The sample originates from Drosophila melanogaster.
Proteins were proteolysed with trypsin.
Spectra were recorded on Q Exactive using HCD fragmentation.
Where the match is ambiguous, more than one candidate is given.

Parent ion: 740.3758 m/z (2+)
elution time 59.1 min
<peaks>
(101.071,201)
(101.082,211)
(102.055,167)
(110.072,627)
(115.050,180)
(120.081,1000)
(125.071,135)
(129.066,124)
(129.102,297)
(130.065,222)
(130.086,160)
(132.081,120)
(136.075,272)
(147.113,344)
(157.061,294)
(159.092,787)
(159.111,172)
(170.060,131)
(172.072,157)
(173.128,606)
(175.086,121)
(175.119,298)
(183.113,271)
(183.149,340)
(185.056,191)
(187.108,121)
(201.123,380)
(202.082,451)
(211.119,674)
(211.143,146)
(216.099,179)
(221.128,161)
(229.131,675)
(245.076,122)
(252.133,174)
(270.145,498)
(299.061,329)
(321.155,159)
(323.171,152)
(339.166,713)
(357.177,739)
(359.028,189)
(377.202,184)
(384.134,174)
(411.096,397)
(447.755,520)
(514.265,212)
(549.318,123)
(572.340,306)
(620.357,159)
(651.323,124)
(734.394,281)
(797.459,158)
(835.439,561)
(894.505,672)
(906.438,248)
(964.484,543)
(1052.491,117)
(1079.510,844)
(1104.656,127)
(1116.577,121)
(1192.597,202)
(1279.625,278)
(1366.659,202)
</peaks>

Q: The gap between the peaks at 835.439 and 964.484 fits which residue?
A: The residue matching the gap of 129.045 is glutamate (E), residue mass 129.043.

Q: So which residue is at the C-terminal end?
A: Arginine, R.

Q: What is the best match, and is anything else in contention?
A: ISSLDETNANFLR
Chance of being right: 99%

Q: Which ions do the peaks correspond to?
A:
- 175.119: y1
- 549.318: y4
- 620.357: y5
- 734.394: y6
- 835.439: y7
- 964.484: y8
- 1079.510: y9
- 1192.597: y10
- 1279.625: y11
- 1366.659: y12
- 201.123: b2
- 183.113: b2-H2O
- 270.145: b3-H2O
- 173.128: a2
- 102.055: Imm-E
- 120.081: Imm-F